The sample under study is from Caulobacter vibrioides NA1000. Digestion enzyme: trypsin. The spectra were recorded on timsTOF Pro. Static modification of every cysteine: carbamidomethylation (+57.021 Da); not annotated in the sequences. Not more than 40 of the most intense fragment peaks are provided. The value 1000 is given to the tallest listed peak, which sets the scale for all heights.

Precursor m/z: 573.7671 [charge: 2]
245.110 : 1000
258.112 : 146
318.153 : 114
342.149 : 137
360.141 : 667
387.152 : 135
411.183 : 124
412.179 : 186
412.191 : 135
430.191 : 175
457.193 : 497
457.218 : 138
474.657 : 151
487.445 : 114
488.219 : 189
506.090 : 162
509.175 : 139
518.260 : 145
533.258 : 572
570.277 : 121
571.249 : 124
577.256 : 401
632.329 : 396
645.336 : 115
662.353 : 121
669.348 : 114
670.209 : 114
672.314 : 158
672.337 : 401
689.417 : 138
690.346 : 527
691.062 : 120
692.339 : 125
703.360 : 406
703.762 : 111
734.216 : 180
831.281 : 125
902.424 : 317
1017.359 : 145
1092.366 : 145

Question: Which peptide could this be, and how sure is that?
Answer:
* TAADAFLPDPE | near certain, 99%

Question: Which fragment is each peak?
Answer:
  245.110 y2+
  360.141 y3+
  412.179 b5-H2O+
  430.191 b5+
  457.193 y4+
  570.277 y5+
  577.256 b6+
  662.353 a7+
  672.337 b7-H2O+
  690.346 b7+
  902.424 b9+